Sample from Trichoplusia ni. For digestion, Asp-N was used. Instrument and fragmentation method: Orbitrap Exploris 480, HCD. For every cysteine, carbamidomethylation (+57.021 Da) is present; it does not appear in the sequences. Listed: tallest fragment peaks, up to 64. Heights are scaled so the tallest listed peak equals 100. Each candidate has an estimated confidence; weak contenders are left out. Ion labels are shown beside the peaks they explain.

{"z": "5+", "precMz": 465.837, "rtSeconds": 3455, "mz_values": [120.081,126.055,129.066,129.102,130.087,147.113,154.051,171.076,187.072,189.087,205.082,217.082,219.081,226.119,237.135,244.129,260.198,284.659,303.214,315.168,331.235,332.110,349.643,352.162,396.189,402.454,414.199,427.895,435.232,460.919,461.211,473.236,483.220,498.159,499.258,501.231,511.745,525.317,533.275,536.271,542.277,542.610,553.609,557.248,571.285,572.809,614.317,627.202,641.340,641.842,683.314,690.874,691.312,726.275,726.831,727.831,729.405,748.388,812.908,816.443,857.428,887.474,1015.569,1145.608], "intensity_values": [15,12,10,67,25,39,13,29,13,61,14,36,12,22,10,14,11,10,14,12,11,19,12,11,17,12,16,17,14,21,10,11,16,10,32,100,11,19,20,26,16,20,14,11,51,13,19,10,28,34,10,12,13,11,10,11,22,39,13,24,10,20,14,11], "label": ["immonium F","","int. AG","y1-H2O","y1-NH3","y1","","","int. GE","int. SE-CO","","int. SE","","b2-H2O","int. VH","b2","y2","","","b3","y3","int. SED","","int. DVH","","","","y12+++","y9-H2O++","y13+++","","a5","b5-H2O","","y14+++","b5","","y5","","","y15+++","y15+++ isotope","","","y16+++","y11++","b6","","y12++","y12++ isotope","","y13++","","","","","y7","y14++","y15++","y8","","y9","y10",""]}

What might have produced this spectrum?
DKAGEISEDVHEKASGFGHAIK
Confidence: confident

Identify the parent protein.
Ankyrin-1-like isoform X1 (LOC113497879, A0A7E5VYS0), residues 2230 to 2251.

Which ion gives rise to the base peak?
m/z: 501.231 | Ion: b5 | Description: the first 5 residues (DKAGE), charge 1+

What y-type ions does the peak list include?
y1, y2, y3, y5, y7, y8, y9, y10, y11, y12, y13, y14, y15 and y16.